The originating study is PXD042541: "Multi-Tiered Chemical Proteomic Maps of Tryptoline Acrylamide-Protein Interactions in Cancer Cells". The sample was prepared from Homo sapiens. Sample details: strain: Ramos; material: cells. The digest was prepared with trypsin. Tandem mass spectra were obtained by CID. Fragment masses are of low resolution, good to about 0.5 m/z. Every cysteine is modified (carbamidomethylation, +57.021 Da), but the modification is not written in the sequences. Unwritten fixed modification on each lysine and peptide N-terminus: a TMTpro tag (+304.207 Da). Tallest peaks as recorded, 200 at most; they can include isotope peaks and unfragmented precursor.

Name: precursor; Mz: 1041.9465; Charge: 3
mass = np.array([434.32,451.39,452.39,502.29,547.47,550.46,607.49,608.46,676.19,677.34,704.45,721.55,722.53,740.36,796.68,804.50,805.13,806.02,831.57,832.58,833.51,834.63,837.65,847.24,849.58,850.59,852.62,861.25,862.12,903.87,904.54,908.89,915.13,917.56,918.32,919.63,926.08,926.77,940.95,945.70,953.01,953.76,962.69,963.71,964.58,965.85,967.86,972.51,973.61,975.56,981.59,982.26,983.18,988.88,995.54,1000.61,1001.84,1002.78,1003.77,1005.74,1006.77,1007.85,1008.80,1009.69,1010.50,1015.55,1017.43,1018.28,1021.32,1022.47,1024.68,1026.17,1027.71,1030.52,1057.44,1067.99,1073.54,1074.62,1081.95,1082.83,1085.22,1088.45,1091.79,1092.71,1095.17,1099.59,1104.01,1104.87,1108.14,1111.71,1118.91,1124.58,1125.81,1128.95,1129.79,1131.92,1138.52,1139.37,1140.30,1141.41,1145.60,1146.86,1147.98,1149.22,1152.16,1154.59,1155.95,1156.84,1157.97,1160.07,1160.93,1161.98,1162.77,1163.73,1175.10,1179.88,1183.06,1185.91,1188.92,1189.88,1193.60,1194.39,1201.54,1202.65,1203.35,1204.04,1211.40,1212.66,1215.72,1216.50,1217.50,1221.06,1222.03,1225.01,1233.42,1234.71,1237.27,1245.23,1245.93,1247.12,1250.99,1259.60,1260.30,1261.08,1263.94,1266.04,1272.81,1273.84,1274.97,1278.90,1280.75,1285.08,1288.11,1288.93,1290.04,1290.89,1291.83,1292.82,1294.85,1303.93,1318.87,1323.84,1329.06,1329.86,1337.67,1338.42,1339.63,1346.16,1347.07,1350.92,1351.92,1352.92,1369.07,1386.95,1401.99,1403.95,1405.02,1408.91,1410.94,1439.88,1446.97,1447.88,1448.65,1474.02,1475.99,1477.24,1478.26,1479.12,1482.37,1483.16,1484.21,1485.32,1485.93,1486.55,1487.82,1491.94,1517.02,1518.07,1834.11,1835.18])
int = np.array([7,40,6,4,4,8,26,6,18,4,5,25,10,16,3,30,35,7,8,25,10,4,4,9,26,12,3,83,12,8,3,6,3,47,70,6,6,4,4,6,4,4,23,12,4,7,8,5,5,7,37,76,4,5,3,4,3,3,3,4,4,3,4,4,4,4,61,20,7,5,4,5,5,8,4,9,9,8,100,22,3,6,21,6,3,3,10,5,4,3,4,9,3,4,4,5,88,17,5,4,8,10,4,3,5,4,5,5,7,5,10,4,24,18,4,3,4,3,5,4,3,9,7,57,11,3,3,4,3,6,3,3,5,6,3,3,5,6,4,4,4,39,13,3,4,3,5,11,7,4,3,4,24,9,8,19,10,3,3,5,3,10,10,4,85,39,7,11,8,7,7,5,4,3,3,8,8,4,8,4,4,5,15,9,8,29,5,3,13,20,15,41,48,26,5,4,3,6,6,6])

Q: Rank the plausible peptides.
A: {"EIEELKQELIQAEIQNGVK": "99%"}

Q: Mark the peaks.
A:
m/z 451.39: y1
m/z 550.46: y2
m/z 607.49: y3
m/z 721.55: y4
m/z 849.58: y5
m/z 962.69: y6
m/z 1091.79: y7
m/z 1162.77: y8
m/z 1290.89: y9
m/z 1403.95: y10
m/z 1517.02: y11
m/z 1104.01: y14 2+
m/z 1346.16: y18 2+
m/z 547.47: b2
m/z 1350.92: b6
m/z 676.19: b6 2+
m/z 804.50: b8 2+
m/z 861.25: b9 2+
m/z 1834.11: b10
m/z 917.56: b10 2+
m/z 981.59: b11 2+
m/z 1017.43: b12 2+
m/z 1081.95: b13 2+
m/z 1138.52: b14 2+
m/z 1202.65: b15 2+
m/z 1259.60: b16 2+
m/z 1288.11: b17 2+
m/z 1337.67: b18 2+
m/z 832.58: y5-NH3
m/z 452.39: y1 isotope
m/z 608.46: y3 isotope
m/z 722.53: y4 isotope
m/z 833.51: y5-NH3 isotope
m/z 850.59: y5 isotope
m/z 963.71: y6 isotope
m/z 1092.71: y7 isotope
m/z 1163.73: y8 isotope
m/z 1291.83: y9 isotope
m/z 1351.92: b6 isotope
m/z 1405.02: y10 isotope
m/z 1835.18: b10 isotope

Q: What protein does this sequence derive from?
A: Aminoacyl tRNA synthase complex-interacting multifunctional protein 1 (AIMP1, Q12904), residues 58 to 76.

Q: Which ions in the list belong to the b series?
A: b2, b6, b8, b9, b10, b11, b12, b13, b14, b15, b16, b17 and b18.

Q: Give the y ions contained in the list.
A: y1, y2, y3, y4, y5, y6, y7, y8, y9, y10, y11, y14 and y18.